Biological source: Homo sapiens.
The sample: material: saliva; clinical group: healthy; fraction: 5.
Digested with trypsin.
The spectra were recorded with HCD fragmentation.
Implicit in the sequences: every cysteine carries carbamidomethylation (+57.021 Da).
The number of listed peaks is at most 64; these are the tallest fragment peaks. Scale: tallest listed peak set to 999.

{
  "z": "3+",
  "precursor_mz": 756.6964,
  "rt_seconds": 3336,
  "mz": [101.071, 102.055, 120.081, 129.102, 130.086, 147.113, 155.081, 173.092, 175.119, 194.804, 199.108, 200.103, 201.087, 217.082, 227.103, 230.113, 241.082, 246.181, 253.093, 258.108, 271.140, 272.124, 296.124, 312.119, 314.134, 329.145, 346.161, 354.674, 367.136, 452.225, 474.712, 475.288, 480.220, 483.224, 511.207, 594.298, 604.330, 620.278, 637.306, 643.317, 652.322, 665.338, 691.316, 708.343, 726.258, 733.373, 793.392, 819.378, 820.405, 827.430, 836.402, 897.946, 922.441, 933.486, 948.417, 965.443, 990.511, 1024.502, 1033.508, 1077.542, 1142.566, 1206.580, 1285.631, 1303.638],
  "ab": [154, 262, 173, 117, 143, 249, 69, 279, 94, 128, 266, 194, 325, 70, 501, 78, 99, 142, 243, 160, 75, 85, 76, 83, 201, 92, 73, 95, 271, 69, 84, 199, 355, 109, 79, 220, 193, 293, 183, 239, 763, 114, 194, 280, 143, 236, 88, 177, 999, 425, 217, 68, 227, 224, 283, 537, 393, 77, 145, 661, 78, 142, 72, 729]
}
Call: DHNIR[Deamidated]AQEPESGLSEETQVK
ID confidence: almost certain
Chemical formula: C93H150N28O38
Explained intensity: 78%
Bond coverage: 17 of 19
Organism: Homo sapiens
Measured neutral mass: 2267.067 Da
Stretches of unproven order: D1-H2, T17-Q18
Peak identities: 101.07 is imm Q; 102.06 is imm E; 129.10 is y1-H2O; 130.09 is y1-NH3; 147.11 is y1; 199.11 is internal-EP-CO; 200.10 is internal-AQ; 217.08 is internal-ES; 227.10 is internal-EP; 230.11 is internal-TQ; 246.18 is y2; 253.09 is b2; 258.11 is internal-QE; 296.12 is internal-PES-H2O; 314.13 is internal-PES; 329.15 is internal-AQE; 346.16 is b6-NH3++; 354.67 is b6++; 367.14 is b3; 452.23 is a4; 474.71 is b8-NH3++; 475.29 is y4; 480.22 is b4; 483.22 is b8++; 604.33 is y5; 620.28 is b5-NH3; 637.31 is b5; 643.32 is y12-H2O++; 652.32 is y12++; 691.32 is b6-NH3; 708.34 is b6; 733.37 is y6; 819.38 is b7-NH3; 820.41 is y7; 836.40 is b7; 933.49 is y8; 948.42 is b8-NH3; 965.44 is b8; 990.51 is y9; 1077.54 is y10; 1206.58 is y11; 1285.63 is y12-H2O; 1303.64 is y12